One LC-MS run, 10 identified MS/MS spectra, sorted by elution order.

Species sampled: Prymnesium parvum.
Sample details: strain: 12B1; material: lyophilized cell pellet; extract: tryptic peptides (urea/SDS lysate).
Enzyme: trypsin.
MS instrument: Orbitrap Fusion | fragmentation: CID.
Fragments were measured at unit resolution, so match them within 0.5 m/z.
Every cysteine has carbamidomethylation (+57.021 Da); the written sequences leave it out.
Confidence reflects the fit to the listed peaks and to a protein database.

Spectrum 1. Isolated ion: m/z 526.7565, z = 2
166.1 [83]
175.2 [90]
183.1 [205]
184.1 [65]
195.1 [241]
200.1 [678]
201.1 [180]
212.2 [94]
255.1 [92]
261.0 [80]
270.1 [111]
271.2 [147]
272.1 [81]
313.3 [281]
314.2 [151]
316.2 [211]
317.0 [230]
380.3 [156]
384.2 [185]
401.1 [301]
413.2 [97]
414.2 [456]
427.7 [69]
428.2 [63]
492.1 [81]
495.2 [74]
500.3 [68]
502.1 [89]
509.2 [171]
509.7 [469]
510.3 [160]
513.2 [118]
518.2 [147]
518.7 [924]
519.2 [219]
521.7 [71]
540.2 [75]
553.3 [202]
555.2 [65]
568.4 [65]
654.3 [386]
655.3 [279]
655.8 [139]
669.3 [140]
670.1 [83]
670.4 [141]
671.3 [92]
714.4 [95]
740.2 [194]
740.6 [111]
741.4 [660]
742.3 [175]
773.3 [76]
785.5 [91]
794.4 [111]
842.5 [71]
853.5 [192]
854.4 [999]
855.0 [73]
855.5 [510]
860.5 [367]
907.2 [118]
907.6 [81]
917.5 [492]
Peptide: AQLAEM[Oxidation]M[Oxidation]VK (prob. 90%)
Observed mass: 1051.498 Da
Peaks accounted for: 183.1 [b2-NH3] | 200.1 [b2] | 313.3 [b3] | 384.2 [b4] | 495.2 [b5-H2O] | 513.2 [b5] | 518.7 [prec-NH3^2] | 540.2 [y4] | 669.3 [y5] | 740.2 [y6] | 853.5 [y7]

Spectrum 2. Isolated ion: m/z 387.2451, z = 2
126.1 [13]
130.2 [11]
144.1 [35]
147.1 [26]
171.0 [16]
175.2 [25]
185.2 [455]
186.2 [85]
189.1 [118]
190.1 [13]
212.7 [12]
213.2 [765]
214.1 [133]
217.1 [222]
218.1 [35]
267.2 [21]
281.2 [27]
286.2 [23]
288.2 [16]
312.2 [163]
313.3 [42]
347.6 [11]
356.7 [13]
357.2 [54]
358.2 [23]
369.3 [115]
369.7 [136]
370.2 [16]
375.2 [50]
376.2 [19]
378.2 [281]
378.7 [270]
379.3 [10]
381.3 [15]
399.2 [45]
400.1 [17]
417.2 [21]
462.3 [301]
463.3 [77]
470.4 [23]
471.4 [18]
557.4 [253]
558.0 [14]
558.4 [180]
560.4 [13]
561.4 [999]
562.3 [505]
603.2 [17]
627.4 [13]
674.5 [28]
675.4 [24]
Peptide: VLVSSLR (prob. 99%)
Observed mass: 772.476 Da
Peaks accounted for: 175.2 [y1] | 185.2 [a2] | 213.2 [b2] | 281.2 [y5^2] | 312.2 [b3] | 357.2 [y3-H2O] | 375.2 [y3] | 378.2 [prec-H2O^2] | 399.2 [b4] | 400.1 [b4 M+1] | 462.3 [y4] | 463.3 [y4 M+1] | 561.4 [y5] | 674.5 [y6]

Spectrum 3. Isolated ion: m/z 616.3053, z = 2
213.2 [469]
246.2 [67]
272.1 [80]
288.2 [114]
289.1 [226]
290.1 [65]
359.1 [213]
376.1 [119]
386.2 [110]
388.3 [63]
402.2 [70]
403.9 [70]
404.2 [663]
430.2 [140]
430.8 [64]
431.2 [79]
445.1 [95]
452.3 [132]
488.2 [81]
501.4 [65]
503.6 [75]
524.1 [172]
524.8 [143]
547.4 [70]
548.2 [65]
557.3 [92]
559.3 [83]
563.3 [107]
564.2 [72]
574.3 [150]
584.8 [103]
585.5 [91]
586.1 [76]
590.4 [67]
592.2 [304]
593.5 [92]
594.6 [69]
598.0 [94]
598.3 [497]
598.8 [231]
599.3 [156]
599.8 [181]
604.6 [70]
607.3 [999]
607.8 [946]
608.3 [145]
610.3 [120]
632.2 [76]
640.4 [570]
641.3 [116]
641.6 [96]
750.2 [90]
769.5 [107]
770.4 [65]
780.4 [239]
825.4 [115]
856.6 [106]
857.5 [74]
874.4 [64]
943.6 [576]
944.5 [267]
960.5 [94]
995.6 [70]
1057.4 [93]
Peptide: CQSSEPIAAIR (prob. 99%)
Observed mass: 1230.596 Da
Peaks accounted for: 272.1 [b2-NH3] | 288.2 [y2] | 289.1 [b2] | 359.1 [b3-NH3] | 376.1 [b3] | 430.2 [y4] | 445.1 [b4-H2O] | 592.2 [b5] | 607.3 [prec-H2O^2] | 640.4 [y6] | 641.3 [y6 M+1] | 769.5 [y7] | 770.4 [y7 M+1] | 856.6 [y8] | 857.5 [y8 M+1] | 943.6 [y9] | 1057.4 [b10]

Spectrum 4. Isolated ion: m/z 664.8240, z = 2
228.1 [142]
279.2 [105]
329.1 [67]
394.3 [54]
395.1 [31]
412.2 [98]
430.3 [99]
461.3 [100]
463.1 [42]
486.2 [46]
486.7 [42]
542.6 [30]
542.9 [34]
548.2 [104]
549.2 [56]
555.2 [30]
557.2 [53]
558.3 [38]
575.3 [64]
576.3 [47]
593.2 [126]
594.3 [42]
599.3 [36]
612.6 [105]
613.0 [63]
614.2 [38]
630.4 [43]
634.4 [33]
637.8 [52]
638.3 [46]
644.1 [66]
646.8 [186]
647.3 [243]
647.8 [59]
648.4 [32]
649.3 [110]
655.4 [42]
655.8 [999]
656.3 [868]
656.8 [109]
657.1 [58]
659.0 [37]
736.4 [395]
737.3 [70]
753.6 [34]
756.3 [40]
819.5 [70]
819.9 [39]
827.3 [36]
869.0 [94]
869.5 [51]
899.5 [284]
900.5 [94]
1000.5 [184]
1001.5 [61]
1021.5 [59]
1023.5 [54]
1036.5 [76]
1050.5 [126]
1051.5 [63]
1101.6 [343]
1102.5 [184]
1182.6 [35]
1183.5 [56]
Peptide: LNTTYSTSWQK (prob. 99%)
Observed mass: 1327.633 Da
Peaks accounted for: 228.1 [b2] | 329.1 [b3] | 412.2 [b4-H2O] | 430.3 [b4] | 461.3 [y3] | 548.2 [y4] | 575.3 [b5-H2O] | 593.2 [b5] | 594.3 [b5 M+1] | 649.3 [y5] | 655.8 [prec-H2O^2] | 736.4 [y6] | 737.3 [y6 M+1] | 899.5 [y7] | 900.5 [y7 M+1] | 1000.5 [y8] | 1001.5 [y8 M+1] | 1036.5 [b9-H2O] | 1101.6 [y9] | 1102.5 [y9 M+1] | 1182.6 [b10]

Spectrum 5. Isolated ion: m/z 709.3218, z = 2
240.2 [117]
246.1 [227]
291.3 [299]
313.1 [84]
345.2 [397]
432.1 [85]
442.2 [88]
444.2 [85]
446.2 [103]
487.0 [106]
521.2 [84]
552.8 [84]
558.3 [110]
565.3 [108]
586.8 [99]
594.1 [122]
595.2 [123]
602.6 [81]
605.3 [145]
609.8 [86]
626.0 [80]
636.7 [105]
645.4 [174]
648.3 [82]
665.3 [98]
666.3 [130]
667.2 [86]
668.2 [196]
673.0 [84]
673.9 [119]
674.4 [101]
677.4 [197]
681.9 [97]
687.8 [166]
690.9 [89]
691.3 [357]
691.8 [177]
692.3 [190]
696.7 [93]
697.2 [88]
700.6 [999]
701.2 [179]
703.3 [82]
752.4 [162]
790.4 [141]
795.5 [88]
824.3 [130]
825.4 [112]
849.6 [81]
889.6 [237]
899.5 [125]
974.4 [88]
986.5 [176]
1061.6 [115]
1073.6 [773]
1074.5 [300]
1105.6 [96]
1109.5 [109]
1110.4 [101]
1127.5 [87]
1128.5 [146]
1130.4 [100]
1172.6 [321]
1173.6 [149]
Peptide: NMVSSM[Oxidation]FNTVSGK (prob. 99%)
Observed mass: 1416.629 Da
Peaks accounted for: 246.1 [b2] | 291.3 [y3] | 345.2 [b3] | 432.1 [b4] | 586.8 [y11^2] | 605.3 [y6] | 648.3 [b6-H2O] | 666.3 [b6] | 700.6 [prec-H2O^2] | 752.4 [y7] | 899.5 [y8] | 986.5 [y9] | 1073.6 [y10] | 1074.5 [y10 M+1] | 1109.5 [b10-H2O] | 1127.5 [b10] | 1172.6 [y11] | 1173.6 [y11 M+1]

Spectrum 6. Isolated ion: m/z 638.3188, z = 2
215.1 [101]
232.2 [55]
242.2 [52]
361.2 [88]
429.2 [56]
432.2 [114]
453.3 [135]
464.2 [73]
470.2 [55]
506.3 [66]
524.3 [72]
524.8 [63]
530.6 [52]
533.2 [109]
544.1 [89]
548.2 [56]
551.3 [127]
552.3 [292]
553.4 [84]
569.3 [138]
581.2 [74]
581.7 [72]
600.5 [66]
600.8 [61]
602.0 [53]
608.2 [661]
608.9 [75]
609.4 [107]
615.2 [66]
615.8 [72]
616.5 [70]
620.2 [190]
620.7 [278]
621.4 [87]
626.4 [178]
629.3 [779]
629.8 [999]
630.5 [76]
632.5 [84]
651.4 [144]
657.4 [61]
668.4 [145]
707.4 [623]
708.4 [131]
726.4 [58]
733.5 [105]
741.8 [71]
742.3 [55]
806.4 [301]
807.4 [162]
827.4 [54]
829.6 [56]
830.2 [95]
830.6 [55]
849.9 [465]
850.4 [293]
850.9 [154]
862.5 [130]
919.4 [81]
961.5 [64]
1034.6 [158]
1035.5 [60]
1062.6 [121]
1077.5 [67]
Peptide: QLDLVVGSCER (prob. 99%)
Observed mass: 1274.623 Da
Peaks accounted for: 242.2 [b2] | 453.3 [b4-NH3] | 464.2 [y3] | 470.2 [b4] | 533.2 [y4-H2O] | 551.3 [y4] | 552.3 [b5-NH3] | 553.4 [b5-NH3 M+1] | 569.3 [b5] | 608.2 [y5] | 629.3 [prec-H2O^2] | 651.4 [b6-NH3] | 668.4 [b6] | 707.4 [y6] | 708.4 [y6 M+1] | 806.4 [y7] | 807.4 [y7 M+1] | 919.4 [y8] | 1034.6 [y9] | 1035.5 [y9 M+1]

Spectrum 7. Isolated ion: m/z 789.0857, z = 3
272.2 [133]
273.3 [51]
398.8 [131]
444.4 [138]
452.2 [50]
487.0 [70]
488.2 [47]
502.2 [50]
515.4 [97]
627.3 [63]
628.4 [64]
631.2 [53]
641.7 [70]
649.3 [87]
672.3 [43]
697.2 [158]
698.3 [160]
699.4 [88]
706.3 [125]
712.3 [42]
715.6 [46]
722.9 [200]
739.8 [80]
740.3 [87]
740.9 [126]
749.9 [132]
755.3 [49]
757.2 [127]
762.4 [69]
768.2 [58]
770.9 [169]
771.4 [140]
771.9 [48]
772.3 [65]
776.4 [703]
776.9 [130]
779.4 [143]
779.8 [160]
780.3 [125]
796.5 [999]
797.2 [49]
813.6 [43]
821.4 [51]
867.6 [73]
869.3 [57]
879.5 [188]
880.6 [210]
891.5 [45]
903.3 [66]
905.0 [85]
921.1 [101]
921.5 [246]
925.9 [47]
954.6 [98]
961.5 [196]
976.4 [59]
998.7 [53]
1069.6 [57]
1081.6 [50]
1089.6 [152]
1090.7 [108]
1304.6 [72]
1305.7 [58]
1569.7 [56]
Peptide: IFLHHSSVPYTESAPALAPVTK (prob. 90%)
Observed mass: 2364.235 Da
Peaks accounted for: 398.8 [y8^2] | 444.4 [y4] | 515.4 [y5] | 628.4 [y6] | 706.3 [b12^2] | 722.9 [y14^2] | 749.9 [b13^2] | 776.4 [b14-H2O^2] | 779.4 [y8-NH3] | 796.5 [y8] | 867.6 [y9] | 921.5 [b8] | 925.9 [b17^2] | 954.6 [y10] | 961.5 [b18^2] | 1569.7 [b14]

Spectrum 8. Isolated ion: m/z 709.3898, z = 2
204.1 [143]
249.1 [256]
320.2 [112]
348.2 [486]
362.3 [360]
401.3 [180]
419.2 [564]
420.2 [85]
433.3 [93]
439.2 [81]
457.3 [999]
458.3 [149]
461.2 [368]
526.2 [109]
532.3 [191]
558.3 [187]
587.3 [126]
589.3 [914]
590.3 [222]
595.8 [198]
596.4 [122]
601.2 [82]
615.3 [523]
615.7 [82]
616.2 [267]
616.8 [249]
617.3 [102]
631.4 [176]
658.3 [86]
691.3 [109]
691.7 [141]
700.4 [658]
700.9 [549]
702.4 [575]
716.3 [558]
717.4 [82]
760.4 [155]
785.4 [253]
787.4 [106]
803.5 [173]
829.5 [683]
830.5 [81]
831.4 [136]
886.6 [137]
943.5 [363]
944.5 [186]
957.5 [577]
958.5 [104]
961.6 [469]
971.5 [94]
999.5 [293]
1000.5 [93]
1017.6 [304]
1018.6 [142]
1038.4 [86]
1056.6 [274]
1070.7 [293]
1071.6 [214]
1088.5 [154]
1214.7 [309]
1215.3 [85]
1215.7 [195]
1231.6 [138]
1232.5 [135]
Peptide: [Gln->pyro-Glu]-QHVLQLTGTPGVGK (prob. 99%)
Observed mass: 1416.765 Da
Peaks accounted for: 204.1 [y2] | 249.1 [b2] | 320.2 [a3] | 348.2 [b3] | 433.3 [a4] | 439.2 [y5-H2O] | 457.3 [y5] | 458.3 [y5 M+1] | 461.2 [b4] | 558.3 [y6] | 589.3 [b5] | 590.3 [b5 M+1] | 615.3 [y7] | 700.4 [prec-H2O^2] | 702.4 [b6] | 716.3 [y8] | 717.4 [y8 M+1] | 785.4 [b7-H2O] | 803.5 [b7] | 829.5 [y9] | 830.5 [y9 M+1] | 957.5 [y10] | 958.5 [y10 M+1] | 961.6 [b9] | 1070.7 [y11] | 1071.6 [y11 M+1] | 1214.7 [b12]

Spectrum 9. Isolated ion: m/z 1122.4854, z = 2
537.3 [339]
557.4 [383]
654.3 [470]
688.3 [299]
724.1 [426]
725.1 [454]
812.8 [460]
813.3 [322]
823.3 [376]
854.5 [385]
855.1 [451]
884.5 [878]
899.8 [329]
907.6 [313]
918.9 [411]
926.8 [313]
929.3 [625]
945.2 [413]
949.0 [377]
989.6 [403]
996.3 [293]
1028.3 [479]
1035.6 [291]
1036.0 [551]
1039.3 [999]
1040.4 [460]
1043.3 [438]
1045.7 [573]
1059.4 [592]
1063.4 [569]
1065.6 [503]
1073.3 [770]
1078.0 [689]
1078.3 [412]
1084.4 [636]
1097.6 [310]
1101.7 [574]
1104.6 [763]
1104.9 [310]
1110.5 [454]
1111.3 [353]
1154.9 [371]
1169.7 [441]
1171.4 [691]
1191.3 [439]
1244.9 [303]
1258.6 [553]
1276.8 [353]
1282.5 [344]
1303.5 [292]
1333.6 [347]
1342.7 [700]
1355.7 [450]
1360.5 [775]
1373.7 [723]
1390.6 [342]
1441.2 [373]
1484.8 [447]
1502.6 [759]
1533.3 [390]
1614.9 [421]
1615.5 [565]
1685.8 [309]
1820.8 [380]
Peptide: DSNLQALEDSSSLCADEYAR (prob. 90%)
Observed mass: 2242.956 Da
Peaks accounted for: 724.1 [y6] | 884.5 [y7] | 1073.3 [b10] | 1084.4 [y9] | 1171.4 [y10] | 1258.6 [y11] | 1360.5 [b13] | 1373.7 [y12] | 1502.6 [y13] | 1615.5 [y14]

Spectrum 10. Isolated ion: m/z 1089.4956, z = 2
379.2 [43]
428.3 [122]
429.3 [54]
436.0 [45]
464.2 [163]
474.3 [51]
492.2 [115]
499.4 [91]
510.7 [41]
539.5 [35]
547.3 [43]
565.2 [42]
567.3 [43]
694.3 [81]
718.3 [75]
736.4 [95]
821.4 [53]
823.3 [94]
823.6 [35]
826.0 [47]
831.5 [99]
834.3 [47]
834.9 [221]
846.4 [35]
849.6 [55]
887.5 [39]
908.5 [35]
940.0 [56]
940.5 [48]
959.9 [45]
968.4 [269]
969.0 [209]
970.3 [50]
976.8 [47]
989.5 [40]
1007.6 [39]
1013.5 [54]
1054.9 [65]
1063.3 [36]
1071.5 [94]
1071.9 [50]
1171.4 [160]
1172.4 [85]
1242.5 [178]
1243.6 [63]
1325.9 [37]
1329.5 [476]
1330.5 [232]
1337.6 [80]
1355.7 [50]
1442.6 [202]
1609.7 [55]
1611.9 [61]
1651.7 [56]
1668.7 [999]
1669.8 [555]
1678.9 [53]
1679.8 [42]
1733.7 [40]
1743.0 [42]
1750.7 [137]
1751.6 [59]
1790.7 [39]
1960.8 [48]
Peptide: ELGPLPELSASNFEEECEK (prob. 99%)
Observed mass: 2176.977 Da
Peaks accounted for: 379.2 [b4-H2O] | 492.2 [b5-H2O] | 547.3 [y4-H2O] | 565.2 [y4] | 694.3 [y5] | 718.3 [b7-H2O] | 736.4 [b7] | 821.4 [a8] | 823.3 [y6] | 826.0 [y14-H2O^2] | 831.5 [b8-H2O] | 834.9 [y14^2] | 908.5 [a9] | 940.0 [y16^2] | 968.4 [y17^2] | 989.5 [b10-H2O] | 1007.6 [b10] | 1171.4 [y9] | 1172.4 [y9 M+1] | 1242.5 [y10] | 1243.6 [y10 M+1] | 1329.5 [y11] | 1330.5 [y11 M+1] | 1337.6 [b13-H2O] | 1355.7 [b13] | 1442.6 [y12] | 1651.7 [y14-NH3] | 1668.7 [y14] | 1669.8 [y14 M+1]